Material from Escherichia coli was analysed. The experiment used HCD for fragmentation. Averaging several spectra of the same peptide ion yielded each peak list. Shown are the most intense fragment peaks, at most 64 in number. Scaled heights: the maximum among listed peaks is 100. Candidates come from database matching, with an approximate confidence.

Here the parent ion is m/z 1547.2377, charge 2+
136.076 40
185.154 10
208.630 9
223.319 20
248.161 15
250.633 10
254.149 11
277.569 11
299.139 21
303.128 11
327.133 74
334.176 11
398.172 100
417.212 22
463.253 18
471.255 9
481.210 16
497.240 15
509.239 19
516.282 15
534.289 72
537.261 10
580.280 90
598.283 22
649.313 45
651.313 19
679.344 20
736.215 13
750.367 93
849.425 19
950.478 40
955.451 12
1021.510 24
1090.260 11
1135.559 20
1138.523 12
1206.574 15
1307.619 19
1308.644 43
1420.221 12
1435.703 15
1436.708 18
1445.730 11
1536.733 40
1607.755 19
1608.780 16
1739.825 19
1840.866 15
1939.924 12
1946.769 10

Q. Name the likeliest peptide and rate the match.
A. YYAVTVANDGTVTMATGATANATVTDANTTK
Estimated confidence: very high, 99%
Other candidates: none close

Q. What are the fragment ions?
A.
136.076  imm Y
248.161  y2
299.139  a2
327.133  b2
334.176  internal YAV
398.172  b3
463.253  y4
497.240  b4
516.282  y5-H2O
534.289  y5
580.280  b5-H2O
598.283  b5
649.313  y6
679.344  b6-H2O
750.367  y7
849.425  y8
950.478  y9
1021.510  y10
1135.559  y11
1138.523  b11-NH3
1206.574  y12
1307.619  y13
1435.703  y15
1436.708  y15 isotope
1536.733  y16
1607.755  y17
1608.780  y17 isotope

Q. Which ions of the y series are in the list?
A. y2, y4, y5, y6, y7, y8, y9, y10, y11, y12, y13, y15, y16 and y17.

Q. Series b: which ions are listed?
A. b2, b3, b4 and b5.

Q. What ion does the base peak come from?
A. You are looking at b3 at m/z 398.172, which corresponds to the first 3 residues (YYA), charge 1+.